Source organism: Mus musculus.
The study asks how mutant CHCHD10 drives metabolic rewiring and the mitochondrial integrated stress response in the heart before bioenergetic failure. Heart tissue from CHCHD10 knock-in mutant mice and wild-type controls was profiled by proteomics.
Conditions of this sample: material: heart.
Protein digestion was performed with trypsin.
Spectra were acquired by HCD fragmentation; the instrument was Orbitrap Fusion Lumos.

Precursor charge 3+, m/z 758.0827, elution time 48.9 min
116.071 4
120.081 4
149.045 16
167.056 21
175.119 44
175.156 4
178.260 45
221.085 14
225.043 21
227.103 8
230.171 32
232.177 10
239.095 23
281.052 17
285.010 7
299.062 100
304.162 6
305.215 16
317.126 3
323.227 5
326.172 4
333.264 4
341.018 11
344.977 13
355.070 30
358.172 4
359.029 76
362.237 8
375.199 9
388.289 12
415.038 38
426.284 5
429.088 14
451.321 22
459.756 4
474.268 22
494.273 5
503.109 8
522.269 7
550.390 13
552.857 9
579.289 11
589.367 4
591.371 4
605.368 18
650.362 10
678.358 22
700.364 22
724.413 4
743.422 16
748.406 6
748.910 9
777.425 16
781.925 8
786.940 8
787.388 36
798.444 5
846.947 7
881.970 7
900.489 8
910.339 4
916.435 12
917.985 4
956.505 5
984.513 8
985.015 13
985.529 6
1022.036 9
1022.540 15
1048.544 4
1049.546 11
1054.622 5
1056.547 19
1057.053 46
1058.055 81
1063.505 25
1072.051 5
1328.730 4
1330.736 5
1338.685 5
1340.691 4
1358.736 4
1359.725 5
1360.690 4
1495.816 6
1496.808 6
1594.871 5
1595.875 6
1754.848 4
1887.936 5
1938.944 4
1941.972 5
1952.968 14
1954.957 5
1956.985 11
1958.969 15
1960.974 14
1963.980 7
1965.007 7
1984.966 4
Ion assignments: 120.081 imm(F); 175.119 y1; 304.162 y2; 305.215 cleaved tag; 317.126 int C[+57.0215]GV; 326.172 int PEV; 358.172 y3-NH3; 362.237 b1; 375.199 y3; 474.268 y4; 494.273 a2; 522.269 b2; 579.289 b3; 605.368 b6(2+); 650.362 a4; 678.358 b4; 700.364 y6; 743.422 b8(2+); 748.406 y10(2+); 748.910 y10(2+) iso1; 777.425 b5; 786.940 b9(2+); 787.388 y7; 916.435 y8; 1063.505 y9; 1495.816 y10; 1496.808 y10 iso1; 1594.871 y11; 1595.875 y11 iso1
Matches:
1) [+304.2071]-GC[+57.0215]GVVK[+304.2071]FESPEVAER (confidence 99%)
Chemical formula: C87[13C]14H164N22[15N]4O30S; Monoisotopic mass: 2271.2178 Da; Precursor mass error: +3.7 ppm; Matched intensity: 27%; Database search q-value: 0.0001; From protein: Heterogeneous nuclear ribonucleoprotein M (Hnrnpm, Q9D0E1); Residues: 692-706; Organism: Mus musculus; Observed mass: 2271.226 Da